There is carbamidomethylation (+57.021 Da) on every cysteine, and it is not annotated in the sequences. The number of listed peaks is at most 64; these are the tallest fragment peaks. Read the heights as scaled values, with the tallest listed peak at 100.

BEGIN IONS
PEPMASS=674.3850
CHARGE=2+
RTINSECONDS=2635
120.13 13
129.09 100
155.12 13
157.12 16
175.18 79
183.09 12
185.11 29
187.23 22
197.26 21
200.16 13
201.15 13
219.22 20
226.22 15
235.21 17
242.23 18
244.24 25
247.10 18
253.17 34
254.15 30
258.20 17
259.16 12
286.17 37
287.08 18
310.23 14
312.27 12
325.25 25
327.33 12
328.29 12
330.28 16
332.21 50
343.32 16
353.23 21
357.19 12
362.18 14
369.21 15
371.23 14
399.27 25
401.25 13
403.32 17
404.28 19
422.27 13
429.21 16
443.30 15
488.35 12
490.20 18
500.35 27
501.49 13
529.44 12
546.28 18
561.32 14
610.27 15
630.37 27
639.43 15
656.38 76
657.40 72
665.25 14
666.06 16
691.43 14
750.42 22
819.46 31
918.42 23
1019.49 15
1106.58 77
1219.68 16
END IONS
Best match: KISTVQSSITQR - high, 99%
Chemical formula: C56H102N18O20; Matched intensity: 27%; Protein: Putative tail fibre protein (SPN3US_0239, G5DEY2); Protein positions: 599-610; Taxon: Salmonella phage; Precursor neutral mass: 1346.755 Da; Order not fixed by the main ion series: S7-I9, T10-Q11
Fragment ions:
ion	m/z
y1	175.18
y3	404.28
y6	691.43
y7	819.46
y8	918.42
y9	1019.49
y10	1106.58
y11	1219.68
b2	242.23
b5	529.44
y1-H2O	157.12
y2-NH3	286.17
b3-NH3	312.27
b6-H2O	639.43
precursor-H2O++	665.25

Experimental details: Sample species: Salmonella phage SPN3US. Sample details: material: cells; medium: M9CA medium with glucose. Protease: trypsin. Instrument of acquisition: Orbitrap Fusion Lumos. Fragment m/z values are accurate only to about 0.5.